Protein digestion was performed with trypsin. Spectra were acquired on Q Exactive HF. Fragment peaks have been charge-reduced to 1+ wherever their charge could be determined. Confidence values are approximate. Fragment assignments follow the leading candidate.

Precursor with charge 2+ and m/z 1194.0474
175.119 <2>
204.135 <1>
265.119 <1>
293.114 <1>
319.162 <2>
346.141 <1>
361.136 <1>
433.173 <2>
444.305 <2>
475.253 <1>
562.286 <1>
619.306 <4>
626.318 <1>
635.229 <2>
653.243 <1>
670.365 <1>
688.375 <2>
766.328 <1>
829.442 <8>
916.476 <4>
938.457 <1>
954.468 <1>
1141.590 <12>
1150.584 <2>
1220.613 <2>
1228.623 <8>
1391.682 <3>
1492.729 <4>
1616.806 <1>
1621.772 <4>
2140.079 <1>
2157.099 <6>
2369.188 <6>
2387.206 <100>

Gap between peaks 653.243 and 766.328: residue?
For a gap of 113.085, the match is leucine or isoleucine (L/I), with residue mass 113.084.

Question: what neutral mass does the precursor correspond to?
2386.080 Da, found by subtracting 1.00728 from the m/z and multiplying the difference by 2.

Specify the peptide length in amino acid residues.
Number of residues: 23.

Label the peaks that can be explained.
y12 1141.59 | y13 1228.62 | y9 829.44 | y15 1492.73 | y10 916.48 | y7 619.31 | y16 1621.77 | y14 1391.68 | b4-H2O 433.17 | y3 319.16 | b6-H2O 635.23 | y5 475.25 | b6 653.24 | y6 562.29 | b2 293.11 | b3-H2O 346.14 | a2 265.12 | b7 766.33 | ASSD internal 361.14 | y2 204.14

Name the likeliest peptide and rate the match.
EYASSDIETYSPQSPLGSGVN[Deamidated]GK
Conf.: very high

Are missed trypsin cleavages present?
No site was missed.

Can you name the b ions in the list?
b2, b6 and b7.

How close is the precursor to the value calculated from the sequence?
The computed m/z is 1194.0479; the error is therefore -0.4 ppm.

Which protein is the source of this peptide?
Transcription elongation factor GreA (greA, A0ABY3Z1D4), residues 115 to 137.